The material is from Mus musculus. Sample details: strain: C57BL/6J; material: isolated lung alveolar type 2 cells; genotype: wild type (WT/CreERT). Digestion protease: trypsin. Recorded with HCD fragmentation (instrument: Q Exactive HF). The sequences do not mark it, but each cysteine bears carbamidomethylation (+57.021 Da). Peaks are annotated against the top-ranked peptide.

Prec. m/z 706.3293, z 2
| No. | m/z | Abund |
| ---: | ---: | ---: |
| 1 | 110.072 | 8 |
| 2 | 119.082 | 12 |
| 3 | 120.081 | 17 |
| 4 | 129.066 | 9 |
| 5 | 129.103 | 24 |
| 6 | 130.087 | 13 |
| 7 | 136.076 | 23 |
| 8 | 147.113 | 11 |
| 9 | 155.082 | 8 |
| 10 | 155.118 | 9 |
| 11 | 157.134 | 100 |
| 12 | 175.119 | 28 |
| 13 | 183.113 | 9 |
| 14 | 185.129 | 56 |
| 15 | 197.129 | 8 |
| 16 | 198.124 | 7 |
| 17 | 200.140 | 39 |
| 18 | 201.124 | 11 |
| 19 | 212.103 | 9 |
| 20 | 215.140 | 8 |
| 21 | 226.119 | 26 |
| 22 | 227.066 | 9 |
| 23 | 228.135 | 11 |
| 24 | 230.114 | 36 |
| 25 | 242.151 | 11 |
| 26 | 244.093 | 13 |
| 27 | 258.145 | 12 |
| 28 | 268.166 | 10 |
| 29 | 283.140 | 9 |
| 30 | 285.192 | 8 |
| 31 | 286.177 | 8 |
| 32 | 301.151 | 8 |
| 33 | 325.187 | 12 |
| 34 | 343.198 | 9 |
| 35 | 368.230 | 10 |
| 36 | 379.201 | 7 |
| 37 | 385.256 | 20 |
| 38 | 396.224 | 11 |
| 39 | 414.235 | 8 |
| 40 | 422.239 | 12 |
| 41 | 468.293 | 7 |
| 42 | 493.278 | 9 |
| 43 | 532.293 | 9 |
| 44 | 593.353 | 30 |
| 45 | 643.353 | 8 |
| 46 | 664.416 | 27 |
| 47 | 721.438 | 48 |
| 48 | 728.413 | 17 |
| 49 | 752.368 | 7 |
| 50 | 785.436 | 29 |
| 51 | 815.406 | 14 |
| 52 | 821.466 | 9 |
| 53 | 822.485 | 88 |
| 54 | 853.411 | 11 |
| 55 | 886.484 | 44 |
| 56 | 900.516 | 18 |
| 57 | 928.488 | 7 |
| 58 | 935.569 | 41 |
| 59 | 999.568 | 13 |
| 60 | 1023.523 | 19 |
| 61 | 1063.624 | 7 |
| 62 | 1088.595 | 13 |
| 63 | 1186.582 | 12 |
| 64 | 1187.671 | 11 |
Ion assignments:
157.134  a2
185.129  b2
129.103  y1-H2O
120.081  immonium F
130.087  y1-NH3
258.145  y2-NH3
422.239  y3
147.113  y1
493.278  y4
286.177  a3
Peptide call: AIEDMTEEAFQK (90%)
Modifications: none | Intensity explained: 23% | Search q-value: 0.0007 | Protein match: Insulin-degrading enzyme (Ide, Q9JHR7) | Taxon: Mus musculus | Residues whose order the peaks leave open: A1-I2, E3-E8, F10-Q11
Likely also present: LATQLTGPVM[Oxidation]PIR (2+, m/z 706.90): y1 175.119, y3 385.256, b4 414.235, y4 532.293, y6 728.413, y7 785.436, y8 886.484, y9 999.568